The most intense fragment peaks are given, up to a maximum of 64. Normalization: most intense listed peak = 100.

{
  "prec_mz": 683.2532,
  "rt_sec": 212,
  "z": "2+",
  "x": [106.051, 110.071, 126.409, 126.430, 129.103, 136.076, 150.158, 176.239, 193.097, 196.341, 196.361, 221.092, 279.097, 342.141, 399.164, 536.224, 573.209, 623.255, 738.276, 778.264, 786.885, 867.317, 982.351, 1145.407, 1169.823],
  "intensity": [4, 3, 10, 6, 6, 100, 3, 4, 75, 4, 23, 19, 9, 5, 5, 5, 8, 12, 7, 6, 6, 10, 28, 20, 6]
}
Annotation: immonium H 110.071 | immonium Y 136.076 | a2 193.097 | b2 221.092 | int. YD 279.097 | y3 342.141 | y4 399.164 | y5 536.224 | y10^2+ 573.209 | y6 623.255 | y7 738.276 | y8 867.317 | y9 982.351 | y10 1145.407
Best hit: GYYDEDSHGHAD, probability 99%
Chemical formula: C57H72N16O24
Mass error: +1.0 ppm
Protein match: Translation elongation factor IF5A C-terminal domain-containing protein (SMACR_01601, A0A8S8ZZ67)
Protein's organism: Sordaria macrospora
Termini: one end was not made by the enzyme
Order taken from the database: G1-Y2, H10-D12

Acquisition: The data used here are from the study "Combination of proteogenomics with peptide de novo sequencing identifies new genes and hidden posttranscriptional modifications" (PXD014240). Source species: Sordaria macrospora. Sample details: strain: R19027 (wild type); genotype: wild type; genome: PRJNA391581; material: mycelium; time: 7 days; medium: BMM liquid medium; method: trypsin digestion, pH 8. Proteins were subjected to digestion with trypsin.